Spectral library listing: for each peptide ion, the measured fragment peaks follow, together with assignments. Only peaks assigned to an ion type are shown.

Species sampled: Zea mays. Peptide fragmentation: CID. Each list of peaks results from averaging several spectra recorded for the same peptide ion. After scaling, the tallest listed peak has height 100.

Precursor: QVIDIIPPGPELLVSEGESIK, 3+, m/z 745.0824
> 340.1795 <4> internal PEL
> 341.2113 <5> b3
> 381.1700 <4> internal PGPE
> 438.2274 <6> b4-H2O
> 439.2110 <18> b4-NH3
> 456.2369 <21> b4
> 478.2216 <27> internal PPGPE
> 533.2836 <10> y5
> 541.3258 <10> a5
> 551.3101 <10> b5-H2O
> 552.2945 <23> b5-NH3
> 569.3199 <60> b5
> 650.8427 <11> y12++
> 654.4083 <10> a6
> 662.3245 <13> y6
> 664.3928 <18> b6-H2O
> 665.3846 <15> b6-H2O isotope
> 682.4026 <74> b6
> 727.8800 <8> y14++
> 749.3564 <51> y7
> 767.4000 <6> y15-H2O++
> 776.4051 <100> y15++
> 832.9463 <7> y16++
> 848.4231 <50> y8
> 933.5213 <8> b9
> 961.5066 <23> y9
> 1074.5908 <7> y10
> 1159.6208 <6> b11
How sure: 0.99

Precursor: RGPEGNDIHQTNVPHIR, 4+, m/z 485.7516
> 261.6551 <10> y4++
> 288.1978 <8> y2
> 408.2272 <6> y3-NH3
> 425.2544 <30> y3
> 440.2163 <10> b4
> 481.2062 <7> internal HQTN
> 488.7229 <8> b9++
> 497.2394 <15> b5
> 505.2799 <10> y4-NH3
> 522.3052 <100> y4
> 551.2922 <9> y9++
> 552.7556 <21> b10++
> 603.2748 <14> b11++
> 603.7761 <15> b11++ isotope
> 611.2780 <10> b6
> 651.2916 <13> b12-H2O++
> 651.7886 <17> b12-NH3++
> 660.2979 <20> b12++
> 709.2826 <7> b7-NH3
> 726.3035 <67> b7
> 735.4132 <6> y6
> 836.4559 <9> y7
> 839.3882 <34> b8
> 976.4413 <9> b9
How sure: 0.99

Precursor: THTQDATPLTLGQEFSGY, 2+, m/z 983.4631
> 473.1947 <15> y4
> 583.2431 <8> b5
> 602.2380 <12> y5
> 618.8037 <5> b12++
> 636.2665 <4> b6-H2O
> 654.2808 <19> b6
> 682.8350 <5> b13++
> 683.3482 <5> b13++ isotope
> 730.2939 <11> y6
> 737.3161 <20> b7-H2O
> 747.3543 <17> b14++
> 747.8530 <18> b14++ isotope
> 755.3242 <100> b7
> 769.3011 <8> y7-H2O
> 770.2985 <8> y7-NH3
> 787.3163 <42> y7
> 811.8815 <6> b15-H2O++
> 820.8872 <14> b15++
> 864.4057 <24> b16++
> 900.3989 <21> y8
> 965.4539 <41> b9
> 974.4467 <19> p-H2O++
> 1001.4524 <17> y9
> 1048.4877 <7> b10-H2O
> 1049.5000 <8> b10-H2O isotope
> 1066.5018 <15> b10
> 1179.5887 <20> b11
> 1211.5765 <28> y11
> 1364.6642 <4> b13
How sure: 0.99